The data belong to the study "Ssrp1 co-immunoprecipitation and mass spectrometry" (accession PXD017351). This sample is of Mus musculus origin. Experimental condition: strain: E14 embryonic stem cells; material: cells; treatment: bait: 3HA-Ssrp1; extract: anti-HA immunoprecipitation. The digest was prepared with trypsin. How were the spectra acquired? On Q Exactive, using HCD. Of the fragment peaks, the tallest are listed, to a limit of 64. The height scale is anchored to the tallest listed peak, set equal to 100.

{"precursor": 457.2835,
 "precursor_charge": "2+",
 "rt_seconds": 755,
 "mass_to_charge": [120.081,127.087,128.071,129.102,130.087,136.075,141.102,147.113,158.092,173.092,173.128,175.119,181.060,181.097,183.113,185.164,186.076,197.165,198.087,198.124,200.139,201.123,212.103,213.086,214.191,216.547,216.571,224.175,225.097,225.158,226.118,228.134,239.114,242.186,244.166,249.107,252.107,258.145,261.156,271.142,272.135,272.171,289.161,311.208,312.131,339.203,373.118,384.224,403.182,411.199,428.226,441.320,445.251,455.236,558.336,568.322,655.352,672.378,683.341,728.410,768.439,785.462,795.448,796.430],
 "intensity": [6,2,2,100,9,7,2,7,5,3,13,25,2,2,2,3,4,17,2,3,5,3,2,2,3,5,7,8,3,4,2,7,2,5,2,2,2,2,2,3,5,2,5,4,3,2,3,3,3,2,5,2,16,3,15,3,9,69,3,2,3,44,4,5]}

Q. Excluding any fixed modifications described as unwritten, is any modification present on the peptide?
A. Yes. Reportable: formylation on K5.

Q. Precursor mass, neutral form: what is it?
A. The value is 912.552 Da, the product of (m/z − 1.00728) and 2.

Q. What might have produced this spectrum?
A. {"KLNIK[Formyl]NR": "probable, 90%"}

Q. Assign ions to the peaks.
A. y5 672.378 | y6 785.462 | y1 175.119 | y3 445.251 | y4 558.336 | y5-NH3 655.352 | b2-H2O 224.175 | internal-LN 228.134 | b2 242.186 | y3-NH3 428.226 | y1-NH3 158.092 | internal-LN-CO 200.139 | y2 289.161 | y2-NH3 272.135 | b2-NH3 225.158 | a2 214.191 | internal-NIK[Formyl] 384.224 | y6-NH3 768.439 | internal-K[Formyl]N 271.142 | b3-NH3 339.203

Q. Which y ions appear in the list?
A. y1, y2, y3, y4, y5 and y6.

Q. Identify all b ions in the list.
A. b2.

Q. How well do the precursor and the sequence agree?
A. The theoretical value, m/z 457.2825, yields a relative error of +2.1 ppm.